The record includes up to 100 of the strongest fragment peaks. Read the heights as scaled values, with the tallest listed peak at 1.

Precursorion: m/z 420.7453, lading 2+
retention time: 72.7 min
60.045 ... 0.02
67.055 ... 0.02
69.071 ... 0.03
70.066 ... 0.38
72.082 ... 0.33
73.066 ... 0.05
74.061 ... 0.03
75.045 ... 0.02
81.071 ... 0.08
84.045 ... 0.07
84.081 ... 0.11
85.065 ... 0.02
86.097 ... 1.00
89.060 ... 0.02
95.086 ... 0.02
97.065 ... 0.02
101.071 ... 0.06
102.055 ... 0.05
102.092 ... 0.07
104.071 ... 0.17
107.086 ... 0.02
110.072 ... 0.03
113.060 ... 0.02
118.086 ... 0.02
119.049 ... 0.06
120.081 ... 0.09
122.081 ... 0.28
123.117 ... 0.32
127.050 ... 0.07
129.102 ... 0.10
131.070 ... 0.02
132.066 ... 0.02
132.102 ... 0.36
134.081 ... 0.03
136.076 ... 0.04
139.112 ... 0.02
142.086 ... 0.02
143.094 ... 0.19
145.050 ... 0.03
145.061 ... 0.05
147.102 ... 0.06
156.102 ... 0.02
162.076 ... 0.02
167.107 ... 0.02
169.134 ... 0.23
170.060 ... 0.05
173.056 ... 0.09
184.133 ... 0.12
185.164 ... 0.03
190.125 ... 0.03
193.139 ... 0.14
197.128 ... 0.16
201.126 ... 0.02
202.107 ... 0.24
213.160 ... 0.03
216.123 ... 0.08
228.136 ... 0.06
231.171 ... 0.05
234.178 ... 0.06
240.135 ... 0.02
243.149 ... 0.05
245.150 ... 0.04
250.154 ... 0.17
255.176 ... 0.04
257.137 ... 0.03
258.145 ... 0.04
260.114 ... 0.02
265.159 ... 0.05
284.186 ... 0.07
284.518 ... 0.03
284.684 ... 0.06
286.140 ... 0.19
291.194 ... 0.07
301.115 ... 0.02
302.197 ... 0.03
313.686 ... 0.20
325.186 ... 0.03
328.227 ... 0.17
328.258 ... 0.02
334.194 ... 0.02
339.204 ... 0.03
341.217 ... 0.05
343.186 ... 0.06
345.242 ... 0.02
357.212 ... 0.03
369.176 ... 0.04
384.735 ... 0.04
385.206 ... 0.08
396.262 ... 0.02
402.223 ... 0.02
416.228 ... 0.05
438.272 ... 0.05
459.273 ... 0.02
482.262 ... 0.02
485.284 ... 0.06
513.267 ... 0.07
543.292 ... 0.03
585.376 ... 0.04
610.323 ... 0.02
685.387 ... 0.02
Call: GDIVQPVL
Estimated confidence: near certain
PTMs: none | Explained intensity: 39% | Cleavages seen: 6 of 7 | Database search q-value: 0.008 | Precursor neutral mass: 839.476 Da | Residues the ladder does not order: G1-D2
Peak identities: 70.07 -> imm. P | 72.08 -> imm. V | 84.05 -> imm. Q-17 | 86.10 -> imm. L/I | 101.07 -> imm. Q | 132.10 -> y1 | 145.06 -> a2 | 173.06 -> b2 | 213.16 -> y2-18 | 231.17 -> y2 | 258.15 -> a3 | 286.14 -> b3 | 325.19 -> int. VQP | 328.23 -> y3 | 341.22 -> int. IVQ | 357.21 -> a4 | 385.21 -> b4 | 438.27 -> y4-18 | 513.27 -> b5 | 610.32 -> b6

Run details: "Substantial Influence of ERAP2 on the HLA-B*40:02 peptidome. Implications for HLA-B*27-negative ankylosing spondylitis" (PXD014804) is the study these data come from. The sample was sourced from Homo sapiens. Sample conditions: strain: HMy2.C1R transfected with HLA-B*40:02; material: B lymphoblastoid cells; extract: HLA class I-bound peptides (W6/32 immunoaffinity, acid elution). The samples were not digested with a protease. Measured on Q Exactive (HCD).